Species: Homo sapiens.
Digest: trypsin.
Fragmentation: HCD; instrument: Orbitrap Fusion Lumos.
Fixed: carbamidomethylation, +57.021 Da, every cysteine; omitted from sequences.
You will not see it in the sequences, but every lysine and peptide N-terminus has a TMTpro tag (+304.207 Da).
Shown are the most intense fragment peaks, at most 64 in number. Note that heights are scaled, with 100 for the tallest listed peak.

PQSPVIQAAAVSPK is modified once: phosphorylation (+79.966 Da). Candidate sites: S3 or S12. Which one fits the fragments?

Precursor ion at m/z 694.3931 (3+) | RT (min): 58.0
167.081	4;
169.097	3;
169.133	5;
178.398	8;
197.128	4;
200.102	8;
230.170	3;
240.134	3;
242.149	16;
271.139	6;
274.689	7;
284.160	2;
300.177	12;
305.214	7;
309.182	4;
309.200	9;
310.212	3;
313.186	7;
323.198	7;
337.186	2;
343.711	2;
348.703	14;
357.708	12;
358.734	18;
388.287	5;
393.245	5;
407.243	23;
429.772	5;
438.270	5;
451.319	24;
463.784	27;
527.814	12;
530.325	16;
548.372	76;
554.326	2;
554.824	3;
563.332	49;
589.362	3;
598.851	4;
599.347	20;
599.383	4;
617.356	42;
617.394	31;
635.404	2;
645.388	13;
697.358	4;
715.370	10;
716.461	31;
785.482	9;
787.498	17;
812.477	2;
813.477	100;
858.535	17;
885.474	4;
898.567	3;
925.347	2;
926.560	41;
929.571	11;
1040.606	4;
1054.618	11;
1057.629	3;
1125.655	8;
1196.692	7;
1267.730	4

The evidence from b3 at 617.356, b5 at 813.477 and b6 at 926.560 fits S12 and not S3. The modification is located at S12, i.e. PQSPVIQAAAVS(ph)PK.

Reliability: secure, 99%
Labelled peaks:
PV-CO internal 169.133
PV internal 197.128
QA internal 200.102
IQ internal 242.149
QAA internal 271.139
y2^2 274.689
SPV internal 284.160
intact tag 305.214
y3-H3PO4^2 309.200
PVI internal 310.212
IQA internal 313.186
y4-H3PO4^2 358.734
y6-H3PO4^2 429.772
PVIQ internal 438.270
y1 451.319
b2 530.325
y2 548.372
a3 589.362
b3-H2O 599.347
b3 617.356
y3-H3PO4 617.394
y3-H2O 697.358
y3 715.370
y4-H3PO4 716.461
a5 785.482
y5-H3PO4 787.498
b5 813.477
y6-H3PO4 858.535
y5 885.474
a6 898.567
b6 926.560
y7-H3PO4 929.571
b7 1054.618
y8-H3PO4 1057.629
b8 1125.655
b9 1196.692
b10 1267.730